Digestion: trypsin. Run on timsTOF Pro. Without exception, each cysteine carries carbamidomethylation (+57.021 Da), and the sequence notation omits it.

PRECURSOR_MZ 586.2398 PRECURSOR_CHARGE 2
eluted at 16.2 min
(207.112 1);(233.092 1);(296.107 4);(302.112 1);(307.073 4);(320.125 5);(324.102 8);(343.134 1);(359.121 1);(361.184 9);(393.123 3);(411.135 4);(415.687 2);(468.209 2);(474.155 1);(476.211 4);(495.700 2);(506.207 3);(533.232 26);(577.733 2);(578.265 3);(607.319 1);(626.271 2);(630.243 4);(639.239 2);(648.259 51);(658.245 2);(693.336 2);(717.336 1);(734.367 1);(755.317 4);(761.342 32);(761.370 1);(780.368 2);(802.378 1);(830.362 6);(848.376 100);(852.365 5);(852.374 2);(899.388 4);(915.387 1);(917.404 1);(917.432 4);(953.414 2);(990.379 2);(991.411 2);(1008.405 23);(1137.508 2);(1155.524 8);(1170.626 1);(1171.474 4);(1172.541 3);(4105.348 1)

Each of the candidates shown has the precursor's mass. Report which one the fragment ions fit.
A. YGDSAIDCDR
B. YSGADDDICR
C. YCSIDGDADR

C, namely YCSIDGDADR.

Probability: 99%
Assigned peaks:
y8	848.376
y6	648.259
y7	761.342
y5	533.232
y9	1008.405
y3	361.184
b2	324.102
y8-18	830.362
a2	296.107
y4	476.211
y6-18	630.243
precursor	1171.474
b3	411.135
b3-18	393.123
b4-18	506.207
y9-18(2+)	495.700
y8-18(2+)	415.687
b5	639.239
int(DGDA)	359.121
Likely also present: GCTPESCGFR, charge 2, m/z 585.74; its peaks: y5 626.271, y6 755.317, y7 852.365, y8 953.414